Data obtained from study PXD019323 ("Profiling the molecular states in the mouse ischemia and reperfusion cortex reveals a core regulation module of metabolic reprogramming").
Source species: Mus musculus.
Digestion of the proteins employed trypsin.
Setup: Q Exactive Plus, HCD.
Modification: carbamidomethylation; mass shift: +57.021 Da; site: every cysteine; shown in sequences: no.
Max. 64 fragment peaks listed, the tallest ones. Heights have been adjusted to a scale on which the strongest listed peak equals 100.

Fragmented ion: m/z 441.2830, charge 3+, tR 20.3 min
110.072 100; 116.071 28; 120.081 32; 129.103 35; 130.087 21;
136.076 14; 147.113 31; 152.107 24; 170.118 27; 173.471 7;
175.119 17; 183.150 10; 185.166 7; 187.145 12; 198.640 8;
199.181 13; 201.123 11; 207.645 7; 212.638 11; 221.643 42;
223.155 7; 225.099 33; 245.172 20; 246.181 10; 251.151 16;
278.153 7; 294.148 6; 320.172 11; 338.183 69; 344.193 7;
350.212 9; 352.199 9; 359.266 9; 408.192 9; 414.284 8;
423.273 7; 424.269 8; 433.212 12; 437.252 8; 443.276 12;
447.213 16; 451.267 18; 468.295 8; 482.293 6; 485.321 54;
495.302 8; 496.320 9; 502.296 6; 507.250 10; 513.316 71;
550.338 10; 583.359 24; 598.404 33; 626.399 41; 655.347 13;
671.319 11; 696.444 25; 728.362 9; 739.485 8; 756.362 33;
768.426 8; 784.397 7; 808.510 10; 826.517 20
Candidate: RAK[hydroxyisobutyryl]AILSHLVK
Probability correct: 90%
Alternative assignments: none found
Chemical formula: C60H108N18O15 | Share of listed intensity explained: 57% | Cleavages seen: 8 of 10 | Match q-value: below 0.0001 | Neutral mass: 1320.827 Da | Residues whose order the peaks leave open: R1-K3
Annotation:
110.072 → immonium H
513.316 → b4
338.183 → internal-LSH
485.321 → a4
221.643 → b3^2
626.399 → b5
129.103 → y1-H2O
598.404 → a5
147.113 → y1
696.444 → y6
583.359 → y5
130.087 → y1-NH3
826.517 → b7
451.267 → internal-ILSH
320.172 → internal-LSH-H2O
212.638 → b3-H2O^2
808.510 → b7-H2O
246.181 → y2
359.266 → y3
437.252 → internal-SHLV
495.302 → b4-H2O
424.269 → b3-H2O
414.284 → a3
739.485 → b6
482.293 → b8^2